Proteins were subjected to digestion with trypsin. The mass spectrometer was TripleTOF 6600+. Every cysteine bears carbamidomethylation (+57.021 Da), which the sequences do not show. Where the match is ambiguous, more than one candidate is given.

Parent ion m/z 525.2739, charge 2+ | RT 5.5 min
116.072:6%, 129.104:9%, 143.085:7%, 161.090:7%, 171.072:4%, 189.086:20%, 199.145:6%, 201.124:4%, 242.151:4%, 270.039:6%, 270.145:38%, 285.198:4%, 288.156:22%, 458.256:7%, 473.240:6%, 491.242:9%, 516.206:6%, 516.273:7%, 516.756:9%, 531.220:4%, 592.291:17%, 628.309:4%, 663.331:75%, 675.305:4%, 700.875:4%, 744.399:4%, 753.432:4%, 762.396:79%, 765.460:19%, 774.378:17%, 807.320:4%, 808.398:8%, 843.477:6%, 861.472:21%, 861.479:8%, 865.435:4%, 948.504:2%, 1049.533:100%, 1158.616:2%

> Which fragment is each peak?
mz,ion
161.090,a2
189.086,b2
199.145,int VV
201.124,int TV
270.145,b3-H2O
288.156,b3
458.256,b5
473.240,y5-H2O
491.242,y5
516.273,p-H2O++
516.756,p-NH3++
592.291,y6
663.331,y7
744.399,y8-H2O
762.396,y8
861.472,y9

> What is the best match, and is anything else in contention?
* STVVATAGTDK (prob. 90%)

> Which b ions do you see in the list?
b2, b3 and b5.